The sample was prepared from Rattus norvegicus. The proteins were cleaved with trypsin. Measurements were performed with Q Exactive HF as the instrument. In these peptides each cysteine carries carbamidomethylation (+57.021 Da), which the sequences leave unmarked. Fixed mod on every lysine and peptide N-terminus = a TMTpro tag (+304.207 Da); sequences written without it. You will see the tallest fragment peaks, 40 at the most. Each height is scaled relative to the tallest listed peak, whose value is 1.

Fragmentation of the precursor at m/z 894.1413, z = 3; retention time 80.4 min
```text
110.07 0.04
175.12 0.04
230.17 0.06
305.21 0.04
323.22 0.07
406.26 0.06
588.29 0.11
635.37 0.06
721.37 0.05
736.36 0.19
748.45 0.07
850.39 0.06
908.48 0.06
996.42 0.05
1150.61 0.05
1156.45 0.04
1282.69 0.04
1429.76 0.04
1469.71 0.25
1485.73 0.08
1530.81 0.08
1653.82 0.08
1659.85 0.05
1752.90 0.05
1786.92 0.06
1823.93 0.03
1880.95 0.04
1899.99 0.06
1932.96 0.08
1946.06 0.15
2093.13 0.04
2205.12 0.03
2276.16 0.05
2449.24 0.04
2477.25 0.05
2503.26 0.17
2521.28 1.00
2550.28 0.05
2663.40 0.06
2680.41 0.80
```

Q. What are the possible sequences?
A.
1. TAGTICLETFKDFPQMGR	very high

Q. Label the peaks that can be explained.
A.
175.12 y_1
305.21 whole tag
406.26 b_1
588.29 y_5
635.37 b_4
748.45 b_5
850.39 y_7
908.48 b_6
1150.61 b_8
1282.69 y_8
1429.76 y_9
1530.81 y_10
1659.85 y_11
1932.96 y_13
1946.06 b_12
2093.13 b_13
2680.41 precursor

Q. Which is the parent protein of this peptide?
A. G1 to S phase transition 1 (Gspt1, M0RC00), residues 596 to 613; number of other genes with the same peptide: 1.

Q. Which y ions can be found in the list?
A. y1, y5, y7, y8, y9, y10, y11 and y13.

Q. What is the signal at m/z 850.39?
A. m/z 850.39 is y_7: the last 7 residues (DFPQMGR), charge 1+.

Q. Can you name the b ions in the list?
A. b1, b4, b5, b6, b8, b12 and b13.